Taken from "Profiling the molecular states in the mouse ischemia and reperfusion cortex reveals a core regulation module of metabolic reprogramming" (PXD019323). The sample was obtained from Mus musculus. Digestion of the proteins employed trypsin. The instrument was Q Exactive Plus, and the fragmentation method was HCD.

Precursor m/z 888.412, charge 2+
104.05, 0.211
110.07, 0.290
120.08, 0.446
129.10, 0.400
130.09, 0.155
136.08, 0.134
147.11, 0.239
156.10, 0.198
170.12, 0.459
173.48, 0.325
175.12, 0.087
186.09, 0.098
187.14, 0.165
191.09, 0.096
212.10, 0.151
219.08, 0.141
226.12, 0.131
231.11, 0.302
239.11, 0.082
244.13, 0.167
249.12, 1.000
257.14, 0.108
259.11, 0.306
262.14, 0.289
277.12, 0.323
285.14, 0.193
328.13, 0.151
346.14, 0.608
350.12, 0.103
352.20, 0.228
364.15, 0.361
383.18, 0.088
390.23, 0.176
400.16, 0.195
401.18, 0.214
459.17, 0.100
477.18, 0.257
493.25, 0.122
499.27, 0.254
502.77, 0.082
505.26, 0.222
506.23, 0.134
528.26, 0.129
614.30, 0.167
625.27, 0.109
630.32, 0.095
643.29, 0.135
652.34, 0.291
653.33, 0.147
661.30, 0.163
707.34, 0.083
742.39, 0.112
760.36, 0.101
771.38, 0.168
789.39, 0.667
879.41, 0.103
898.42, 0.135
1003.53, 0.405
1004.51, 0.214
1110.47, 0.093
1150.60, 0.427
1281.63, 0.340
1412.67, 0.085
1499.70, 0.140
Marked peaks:
y1 +K: 147.11
y2 +D: 262.14
y3 +K: 390.23
y4 +D: 505.26
y5 +F: 652.34
y6 +H: 789.39
y7 +K[hydroxyisobutyryl]: 1003.53
y8 +F: 1150.60
y9 +M: 1281.63
y10 +M: 1412.67
y11 +S: 1499.70
b2 +EF: 277.12
b3 +S: 364.15
y1-18: 129.10
y1-17: 130.09
y2-18: 244.13
y6-18: 771.38
b2-18: 259.11
b3-18: 346.14
b4-18: 477.18
a2: 249.12
prec-18^2: 879.41
int(SM-28): 191.09
int(SM): 219.08
int(HF-28): 257.14
int(HF): 285.14
int(SMM): 350.12
int(K[hydroxyisobutyryl]H): 352.20
int(HFD): 400.16
int(MFK[hydroxyisobutyryl]): 493.25
int(FK[hydroxyisobutyryl]H): 499.27
int(FDKD): 506.23
int(HFDK): 528.26
int(K[hydroxyisobutyryl]HFD): 614.30
immonium M: 104.05
immonium H: 110.07
immonium F: 120.08
Proposed peptides: {"EFSMMFK[hydroxyisobutyryl]HFDKDK": "probable"}
Calculated mass: 1774.8059 Da
Matched intensity: 71%
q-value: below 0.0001
Precursor neutral mass: 1774.809 Da
Residues whose order the peaks leave open: E1-F2